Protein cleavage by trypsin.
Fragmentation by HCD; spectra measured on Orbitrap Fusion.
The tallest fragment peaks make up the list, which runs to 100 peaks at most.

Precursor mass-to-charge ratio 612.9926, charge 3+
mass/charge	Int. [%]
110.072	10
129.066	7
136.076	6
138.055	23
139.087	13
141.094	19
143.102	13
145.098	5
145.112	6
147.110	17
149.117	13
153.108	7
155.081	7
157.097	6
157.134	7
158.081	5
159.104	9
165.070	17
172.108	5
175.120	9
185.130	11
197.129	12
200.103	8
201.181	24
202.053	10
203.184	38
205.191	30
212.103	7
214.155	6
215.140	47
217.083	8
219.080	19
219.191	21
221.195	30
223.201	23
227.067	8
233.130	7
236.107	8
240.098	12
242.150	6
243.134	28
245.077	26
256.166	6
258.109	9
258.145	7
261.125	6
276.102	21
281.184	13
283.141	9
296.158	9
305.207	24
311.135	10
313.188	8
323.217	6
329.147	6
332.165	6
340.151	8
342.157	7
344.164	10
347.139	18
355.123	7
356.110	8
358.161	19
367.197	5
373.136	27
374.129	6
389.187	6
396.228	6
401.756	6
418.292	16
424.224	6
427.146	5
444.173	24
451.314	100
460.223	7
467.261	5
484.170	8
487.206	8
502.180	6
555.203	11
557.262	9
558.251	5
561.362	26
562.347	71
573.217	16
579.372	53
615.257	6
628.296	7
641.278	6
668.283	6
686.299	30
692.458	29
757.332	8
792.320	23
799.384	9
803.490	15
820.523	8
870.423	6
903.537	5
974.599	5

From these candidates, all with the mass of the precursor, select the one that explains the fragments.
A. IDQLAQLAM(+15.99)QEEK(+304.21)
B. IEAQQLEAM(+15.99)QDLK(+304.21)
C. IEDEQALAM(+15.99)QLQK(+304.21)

(C)

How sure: almost certain
Identified fragments: 451.31: y1 | 562.35: y2-NH3 | 579.37: y2 | 215.14: a2 | 686.30: b6 | 692.46: y3 | 243.13: b2 | 373.14: internal-DEQ | 561.36: y2-H2O | 444.17: internal-DEQA | 358.16: b3 | 347.14: internal-AM(+15.99)Q | 803.49: y4-NH3 | 311.14: internal-EQA-H2O | 799.38: b7 | 820.52: y4 | 340.15: b3-H2O | 313.19: internal-QAL | 487.21: b4 | 460.22: internal-LAM(+15.99)Q | 355.12: internal-DEQ-H2O | 668.28: b6-H2O | 502.18: internal-EDEQ | 256.17: internal-ALA | 332.17: internal-LAM(+15.99) | 870.42: b8 | 329.15: internal-EQA | 615.26: b5 | 389.19: internal-M(+15.99)QL | 974.60: y6-CH4SO